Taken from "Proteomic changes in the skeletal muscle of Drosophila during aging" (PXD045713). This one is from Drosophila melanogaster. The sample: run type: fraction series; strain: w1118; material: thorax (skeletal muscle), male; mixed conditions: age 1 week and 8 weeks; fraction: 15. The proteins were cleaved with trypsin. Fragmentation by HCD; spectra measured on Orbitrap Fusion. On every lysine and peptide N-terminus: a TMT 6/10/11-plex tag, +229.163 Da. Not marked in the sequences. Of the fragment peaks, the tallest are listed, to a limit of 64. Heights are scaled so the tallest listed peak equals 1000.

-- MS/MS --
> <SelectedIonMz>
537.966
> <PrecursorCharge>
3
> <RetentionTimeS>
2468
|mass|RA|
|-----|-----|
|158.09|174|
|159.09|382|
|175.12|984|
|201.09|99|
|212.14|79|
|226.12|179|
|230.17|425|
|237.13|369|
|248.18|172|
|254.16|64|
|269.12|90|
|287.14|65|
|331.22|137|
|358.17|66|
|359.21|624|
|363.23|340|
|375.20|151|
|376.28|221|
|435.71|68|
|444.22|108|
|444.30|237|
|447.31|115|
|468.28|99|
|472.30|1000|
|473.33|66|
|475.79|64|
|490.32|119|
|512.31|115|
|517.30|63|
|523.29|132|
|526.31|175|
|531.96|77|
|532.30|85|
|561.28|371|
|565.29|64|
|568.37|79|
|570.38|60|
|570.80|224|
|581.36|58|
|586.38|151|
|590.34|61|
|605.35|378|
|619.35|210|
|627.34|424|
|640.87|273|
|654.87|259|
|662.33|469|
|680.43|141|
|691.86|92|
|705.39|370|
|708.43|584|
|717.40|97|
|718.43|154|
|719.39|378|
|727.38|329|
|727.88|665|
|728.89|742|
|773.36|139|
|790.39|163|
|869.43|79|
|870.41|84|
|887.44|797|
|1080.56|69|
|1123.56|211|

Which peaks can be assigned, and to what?
472.30  b2
175.12  y1
887.44  y7
359.21  b1
708.43  b4-17
662.33  y5
230.17  cleaved tag
627.34  y10^2
159.09  imm. W
719.39  b10^2
561.28  y4
363.23  b4^2
654.87  b9^2
444.30  a2
570.80  y9^2
1123.56  y9-17
619.35  b8^2
226.12  PQ internal
526.31  b7^2
158.09  y1-17
790.39  y6
375.20  y3
773.36  y6-17
331.22  a1
444.22  y7^2
201.09  AE internal
532.30  prec-18^3 iso1
870.41  y7-17
869.43  y7-18
531.96  prec-18^3
435.71  y7-17^2
358.17  y3-17
287.14  y2-17
475.79  b6^2
254.16  PR internal
517.30  b7-18^2

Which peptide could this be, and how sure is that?
EIPRPQTWAER
P(correct): 99%

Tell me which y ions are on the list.
y1, y3, y4, y5, y6, y7, y9 and y10.

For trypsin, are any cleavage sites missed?
The peptide contains none.

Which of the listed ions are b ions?
b1, b2, b4, b6, b7, b8, b9 and b10.

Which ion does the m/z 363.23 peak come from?
m/z 363.23 is labelled b4^2, which refers to the first 4 residues (EIPR), charge 2+.